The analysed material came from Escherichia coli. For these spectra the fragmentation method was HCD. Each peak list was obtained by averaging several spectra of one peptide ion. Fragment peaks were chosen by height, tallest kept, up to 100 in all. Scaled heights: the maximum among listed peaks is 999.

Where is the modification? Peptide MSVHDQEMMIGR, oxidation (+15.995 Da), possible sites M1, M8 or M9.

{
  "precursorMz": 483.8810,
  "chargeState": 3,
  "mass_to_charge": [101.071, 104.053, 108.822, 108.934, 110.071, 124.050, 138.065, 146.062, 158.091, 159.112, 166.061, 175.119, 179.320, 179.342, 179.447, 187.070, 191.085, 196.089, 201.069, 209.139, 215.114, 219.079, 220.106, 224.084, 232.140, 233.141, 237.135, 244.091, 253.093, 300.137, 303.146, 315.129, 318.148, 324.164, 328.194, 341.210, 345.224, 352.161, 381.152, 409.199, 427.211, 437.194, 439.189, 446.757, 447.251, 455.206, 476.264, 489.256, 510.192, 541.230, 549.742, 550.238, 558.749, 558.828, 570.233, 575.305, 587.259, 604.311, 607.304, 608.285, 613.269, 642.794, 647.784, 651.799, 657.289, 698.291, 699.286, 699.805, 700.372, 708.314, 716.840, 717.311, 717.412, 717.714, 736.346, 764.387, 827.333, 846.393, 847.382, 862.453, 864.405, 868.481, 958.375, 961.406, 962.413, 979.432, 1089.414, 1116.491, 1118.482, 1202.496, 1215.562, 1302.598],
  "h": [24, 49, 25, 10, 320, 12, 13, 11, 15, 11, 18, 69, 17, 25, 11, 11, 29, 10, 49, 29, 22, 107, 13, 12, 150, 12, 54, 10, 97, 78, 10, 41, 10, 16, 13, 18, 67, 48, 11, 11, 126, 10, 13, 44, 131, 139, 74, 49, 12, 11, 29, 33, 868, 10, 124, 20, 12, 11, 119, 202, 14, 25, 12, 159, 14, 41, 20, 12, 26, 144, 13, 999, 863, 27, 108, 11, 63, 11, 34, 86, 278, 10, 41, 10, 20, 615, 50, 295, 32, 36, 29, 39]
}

Checked against y9^2+ at 558.749, y8 at 979.432 and y9 at 1116.491: M1 fits, no fit for M8. The signal assigned to y9^2+ at 558.749, y8 at 979.432 and y9 at 1116.491 is compatible with M1 and not with M9. The site turns out to be M1: M(ox)SVHDQEMMIGR.

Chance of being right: 0.99
What each peak is:
ion	m/z
Imm-Q	101.07
Imm-M	104.05
Imm-H	110.07
y1-17	158.09
y1	175.12
VH-28 internal	209.14
y2-17	215.11
y2	232.14
y2 isotope	233.14
VH internal	237.14
DQ internal	244.09
HD internal	253.09
SVH internal	324.16
y3-17	328.19
y3	345.22
VHD internal	352.16
HDQ internal	381.15
SVHD internal	439.19
y4	476.26
HDQE internal	510.19
y9-18^2+	549.74
y9-17^2+	550.24
y9^2+	558.75
y5	607.30
y10^2+	608.29
y11-18^2+	642.79
y11^2+	651.80
y6	736.35
y7-18	846.39
y7-17	847.38
y7	864.41
y8-17	962.41
y8	979.43
y9	1116.49
y10	1215.56
y11	1302.60